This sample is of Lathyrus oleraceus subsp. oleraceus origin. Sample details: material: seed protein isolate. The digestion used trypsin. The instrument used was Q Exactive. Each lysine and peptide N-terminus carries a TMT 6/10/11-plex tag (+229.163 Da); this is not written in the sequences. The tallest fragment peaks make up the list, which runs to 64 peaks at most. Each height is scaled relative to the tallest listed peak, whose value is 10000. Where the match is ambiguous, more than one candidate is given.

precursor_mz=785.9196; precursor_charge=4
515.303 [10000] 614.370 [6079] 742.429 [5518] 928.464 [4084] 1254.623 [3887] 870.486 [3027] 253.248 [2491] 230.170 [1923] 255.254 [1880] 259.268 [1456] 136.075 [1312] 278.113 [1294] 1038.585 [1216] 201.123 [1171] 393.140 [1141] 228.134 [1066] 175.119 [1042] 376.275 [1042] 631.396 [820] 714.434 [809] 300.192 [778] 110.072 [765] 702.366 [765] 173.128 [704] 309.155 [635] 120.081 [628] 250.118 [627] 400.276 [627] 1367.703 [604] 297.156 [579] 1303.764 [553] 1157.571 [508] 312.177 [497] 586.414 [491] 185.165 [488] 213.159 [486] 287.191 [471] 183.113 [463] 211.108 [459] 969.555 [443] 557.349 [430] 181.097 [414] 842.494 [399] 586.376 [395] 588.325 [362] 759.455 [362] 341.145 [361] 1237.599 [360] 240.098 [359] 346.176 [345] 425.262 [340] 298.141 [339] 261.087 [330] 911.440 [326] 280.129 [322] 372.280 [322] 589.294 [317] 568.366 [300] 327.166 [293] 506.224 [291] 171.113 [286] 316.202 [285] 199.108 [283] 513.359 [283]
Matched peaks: 515.303 (b3); 614.370 (b4); 742.429 (b5); 928.464 (y7); 1254.623 (y10); 870.486 (b6); 230.170 (cleaved tag); 136.075 (Y immonium); 278.113 (internal-NY); 1038.585 (b8-H2O); 201.123 (internal-SL); 393.140 (internal-NYD); 228.134 (internal-VQ); 175.119 (y1); 714.434 (a5); 300.192 (internal-VSL); 110.072 (H immonium); 702.366 (y5); 173.128 (internal-SL-CO); 309.155 (internal-PTQ-H2O); 250.118 (internal-NY-CO); 400.276 (b2); 1367.703 (y11); 1157.571 (y9); 312.177 (y2); 185.165 (internal-LV-CO); 213.159 (internal-LV); 287.191 (b1); 183.113 (internal-SL-H2O); 969.555 (b7); 181.097 (internal-PT-H2O); 842.494 (a6); 586.376 (a4); 588.325 (y4); 341.145 (internal-PEN); 1237.599 (y10-NH3); 425.262 (y3); 911.440 (y7-NH3); 372.280 (a2); 327.166 (internal-PTQ); 506.224 (internal-INYD); 171.113 (internal-PT-CO); 199.108 (internal-PT)
Candidate sequences:
  GIDVQQVSLVINYDLPTQPENYLHR	0.99
Mods: only the fixed ones
Molecular formula: C138[13C]4H223N36[15N]O43
Share of listed intensity explained: 80%
Backbone bonds with an ion: 16 of 24
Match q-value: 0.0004
Neutral mass: 3139.649 Da